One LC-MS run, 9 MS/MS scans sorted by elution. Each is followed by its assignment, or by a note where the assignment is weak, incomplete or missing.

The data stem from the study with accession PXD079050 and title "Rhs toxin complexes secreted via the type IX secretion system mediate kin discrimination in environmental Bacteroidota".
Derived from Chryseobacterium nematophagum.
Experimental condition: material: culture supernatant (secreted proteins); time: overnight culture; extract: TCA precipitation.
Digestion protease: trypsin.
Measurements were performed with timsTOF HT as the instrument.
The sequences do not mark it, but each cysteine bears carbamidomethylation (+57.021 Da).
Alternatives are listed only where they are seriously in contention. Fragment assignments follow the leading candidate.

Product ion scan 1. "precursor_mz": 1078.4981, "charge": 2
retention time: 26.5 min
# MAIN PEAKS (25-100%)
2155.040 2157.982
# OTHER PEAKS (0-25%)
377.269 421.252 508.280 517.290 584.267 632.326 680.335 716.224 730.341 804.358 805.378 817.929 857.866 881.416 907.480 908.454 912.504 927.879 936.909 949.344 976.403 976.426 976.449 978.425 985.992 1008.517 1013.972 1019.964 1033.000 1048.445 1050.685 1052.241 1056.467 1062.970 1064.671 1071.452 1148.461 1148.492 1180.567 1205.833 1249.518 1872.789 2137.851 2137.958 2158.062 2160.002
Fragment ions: {"421.252": "b4", "508.280": "b5", "517.290": "y4", "632.326": "y5", "680.335": "b7", "804.358": "y7", "907.480": "b9", "927.879": "y18-H2O^2", "936.909": "y18^2", "976.426": "y9", "1008.517": "b10", "1148.461": "y11", "1180.567": "b12", "1249.518": "y12", "1872.789": "y18"}
Hits:
- AVIHSGDNLTGDGDGDDEQIK, fairly high

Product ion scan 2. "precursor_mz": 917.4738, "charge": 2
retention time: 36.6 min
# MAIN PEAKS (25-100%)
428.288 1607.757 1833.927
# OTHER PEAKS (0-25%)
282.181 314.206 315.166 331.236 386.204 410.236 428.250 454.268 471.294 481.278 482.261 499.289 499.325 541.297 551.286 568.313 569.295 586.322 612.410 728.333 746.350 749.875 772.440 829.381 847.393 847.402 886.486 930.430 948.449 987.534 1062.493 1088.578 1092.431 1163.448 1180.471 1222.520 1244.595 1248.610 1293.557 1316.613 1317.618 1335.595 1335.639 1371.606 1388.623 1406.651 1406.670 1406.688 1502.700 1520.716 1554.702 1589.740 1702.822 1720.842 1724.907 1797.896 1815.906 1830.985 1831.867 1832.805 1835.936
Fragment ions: {"282.181": "int LAP", "314.206": "b3", "315.166": "int LSN", "331.236": "y3", "386.204": "int LSNA", "410.236": "b4-H2O", "428.250": "b4", "428.288": "y4", "471.294": "a5", "481.278": "b5-H2O", "482.261": "b5-NH3", "499.289": "b5", "499.325": "y5", "568.313": "b6-H2O", "569.295": "b6-NH3", "586.322": "b6", "612.410": "y6", "728.333": "b7-H2O", "746.350": "b7", "772.440": "y7", "829.381": "b8-H2O", "847.402": "b8", "886.486": "y8", "930.430": "b9-H2O", "948.449": "b9", "987.534": "y9", "1062.493": "b10", "1088.578": "y10", "1222.520": "b11", "1248.610": "y11", "1335.595": "b12", "1335.639": "y12", "1388.623": "b13-H2O", "1406.651": "b13", "1406.670": "y13", "1502.700": "y14-H2O", "1520.716": "y14", "1589.740": "y15-H2O", "1607.757": "y15", "1702.822": "y16-H2O", "1720.842": "y16", "1833.927": "parent"}
Hits:
- ILSNASCTTNCLAPLAK, high

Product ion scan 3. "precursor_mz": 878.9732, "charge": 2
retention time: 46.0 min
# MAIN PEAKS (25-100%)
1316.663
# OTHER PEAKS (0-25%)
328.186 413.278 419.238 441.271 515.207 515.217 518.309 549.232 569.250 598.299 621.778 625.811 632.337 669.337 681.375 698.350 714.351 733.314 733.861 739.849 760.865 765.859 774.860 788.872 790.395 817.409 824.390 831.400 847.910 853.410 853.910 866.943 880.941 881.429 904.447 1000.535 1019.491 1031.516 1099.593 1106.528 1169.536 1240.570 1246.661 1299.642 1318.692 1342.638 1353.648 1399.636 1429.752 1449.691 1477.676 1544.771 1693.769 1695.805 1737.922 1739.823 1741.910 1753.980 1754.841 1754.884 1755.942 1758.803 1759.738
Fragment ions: {"328.186": "b3", "413.278": "a4", "441.271": "b4", "632.337": "y6", "1019.491": "y9", "1106.528": "y10", "1299.642": "y12-NH3", "1316.663": "y12", "1429.752": "y13", "1544.771": "y14"}
Hits:
- LVDIPISNCLNSGLNK, fairly high

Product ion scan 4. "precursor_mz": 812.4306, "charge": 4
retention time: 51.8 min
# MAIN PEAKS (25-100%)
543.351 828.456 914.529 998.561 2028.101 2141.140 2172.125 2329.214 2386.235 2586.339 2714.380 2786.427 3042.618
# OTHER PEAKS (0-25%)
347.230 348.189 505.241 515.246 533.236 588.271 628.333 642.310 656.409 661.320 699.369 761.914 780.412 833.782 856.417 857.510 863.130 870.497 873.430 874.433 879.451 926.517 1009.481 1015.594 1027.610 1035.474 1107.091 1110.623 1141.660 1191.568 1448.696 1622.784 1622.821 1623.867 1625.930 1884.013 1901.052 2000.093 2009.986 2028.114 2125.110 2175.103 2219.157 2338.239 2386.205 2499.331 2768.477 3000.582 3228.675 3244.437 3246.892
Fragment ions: {"348.189": "b3", "833.782": "y24^3", "2329.214": "y22", "2386.235": "y23", "2499.331": "y24", "2586.339": "y25", "2786.427": "y27", "3000.582": "y29"}
Hits:
- VFTLAESLGGVESLANHPALMTHASIPAEKR, low
Probably co-isolated: TNPGYPIEYSAVNIGSNLPVTVK, 3+, precursor 811.76. Ions: y3 347.230, b5 533.236, y5 543.351, y8 857.510, y9 914.529, y10 1027.610, b9 1035.474, y11 1141.660, y18 1901.052

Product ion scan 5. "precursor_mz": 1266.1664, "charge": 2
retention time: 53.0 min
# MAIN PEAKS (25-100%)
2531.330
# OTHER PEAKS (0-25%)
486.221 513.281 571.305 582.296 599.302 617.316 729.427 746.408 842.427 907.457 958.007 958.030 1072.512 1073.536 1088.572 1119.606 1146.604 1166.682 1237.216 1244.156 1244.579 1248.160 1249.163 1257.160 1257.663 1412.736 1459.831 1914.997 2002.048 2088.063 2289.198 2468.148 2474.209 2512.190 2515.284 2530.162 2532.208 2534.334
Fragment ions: {"599.302": "b6-H2O", "617.316": "b6", "746.408": "y8", "842.427": "b8", "958.007": "y18^2", "1072.512": "b10", "1088.572": "y21^2", "1119.606": "y11", "1257.160": "parent-H2O^2", "1257.663": "parent-NH3^2", "1412.736": "b13", "1459.831": "y14", "1914.997": "y18", "2002.048": "y19", "2289.198": "y22", "2531.330": "parent"}
Hits:
- IELSSSPQTEINLPYITATATGPK, fairly high

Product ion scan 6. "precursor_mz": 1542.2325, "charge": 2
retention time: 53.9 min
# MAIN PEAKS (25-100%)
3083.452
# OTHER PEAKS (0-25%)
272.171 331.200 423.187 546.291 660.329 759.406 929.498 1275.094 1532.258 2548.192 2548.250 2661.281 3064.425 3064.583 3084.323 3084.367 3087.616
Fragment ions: {"331.200": "y3", "423.187": "b4", "546.291": "y5", "660.329": "y6", "759.406": "y7", "929.498": "y9", "2548.192": "y23", "2661.281": "y24", "3083.452": "parent"}
Hits:
- ASTYLPNEPISNDEMESYLGLVNNTPSK, fairly high

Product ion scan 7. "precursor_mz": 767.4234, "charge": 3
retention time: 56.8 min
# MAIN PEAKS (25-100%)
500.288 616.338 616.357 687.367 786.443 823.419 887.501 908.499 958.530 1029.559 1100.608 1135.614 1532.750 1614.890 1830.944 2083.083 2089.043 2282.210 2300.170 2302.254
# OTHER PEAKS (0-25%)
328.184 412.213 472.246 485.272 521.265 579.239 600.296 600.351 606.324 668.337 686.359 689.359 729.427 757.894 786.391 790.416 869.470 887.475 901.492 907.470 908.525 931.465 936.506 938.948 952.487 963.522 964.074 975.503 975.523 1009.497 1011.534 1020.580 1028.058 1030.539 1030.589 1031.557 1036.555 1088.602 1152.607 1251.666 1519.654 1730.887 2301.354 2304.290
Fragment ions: {"412.213": "y7^2", "500.288": "y5", "686.359": "y6", "823.419": "y7", "907.470": "y15-NH3^2", "936.506": "y8", "963.522": "y16-H2O^2", "975.523": "b8", "1088.602": "b9", "1251.666": "b10", "1614.890": "b13", "1830.944": "y15", "2083.083": "b17"}
Hits:
- KLDLQYVDLYLIHWPANAK, high

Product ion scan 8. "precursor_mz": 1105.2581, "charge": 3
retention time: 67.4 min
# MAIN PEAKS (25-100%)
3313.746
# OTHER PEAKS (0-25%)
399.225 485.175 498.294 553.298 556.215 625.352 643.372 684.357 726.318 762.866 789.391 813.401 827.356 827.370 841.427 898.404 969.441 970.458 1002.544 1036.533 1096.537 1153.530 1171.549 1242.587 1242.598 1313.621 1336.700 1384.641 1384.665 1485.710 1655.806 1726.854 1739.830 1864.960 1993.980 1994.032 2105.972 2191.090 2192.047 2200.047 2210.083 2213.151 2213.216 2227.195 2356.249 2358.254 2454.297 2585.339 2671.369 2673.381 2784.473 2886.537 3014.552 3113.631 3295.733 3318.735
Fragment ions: {"625.352": "b6-H2O", "643.372": "b6", "789.391": "y7", "841.427": "b8-H2O", "2227.195": "y20", "2356.249": "y21", "2671.369": "y24", "2784.473": "y25", "3014.552": "y27", "3113.631": "y28", "3313.746": "parent"}
Hits:
- SLVETISEVEQEDIKVSDIVVVLDREQGGK, low

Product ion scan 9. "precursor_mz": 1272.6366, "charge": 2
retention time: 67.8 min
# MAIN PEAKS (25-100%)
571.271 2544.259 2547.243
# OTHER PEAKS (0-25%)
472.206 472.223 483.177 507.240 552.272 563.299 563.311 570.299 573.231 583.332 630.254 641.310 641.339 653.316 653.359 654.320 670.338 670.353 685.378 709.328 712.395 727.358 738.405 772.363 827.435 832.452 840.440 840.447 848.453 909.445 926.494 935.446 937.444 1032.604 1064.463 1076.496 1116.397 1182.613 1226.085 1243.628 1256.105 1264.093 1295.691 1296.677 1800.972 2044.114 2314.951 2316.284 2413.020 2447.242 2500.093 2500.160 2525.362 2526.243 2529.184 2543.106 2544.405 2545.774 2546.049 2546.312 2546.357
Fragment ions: {"472.206": "b4", "570.299": "y4", "571.271": "b5", "641.339": "y5", "653.316": "b6-NH3", "670.338": "b6", "727.358": "b7", "772.363": "y6", "840.447": "b8", "909.445": "y15^2", "935.446": "y7", "937.444": "b9-NH3", "1064.463": "y8", "1182.613": "b11", "1264.093": "parent-NH3^2", "1295.691": "b12"}
Hits:
- DNIEVVGINDLINAEYMAYM[+15.9949]LK, high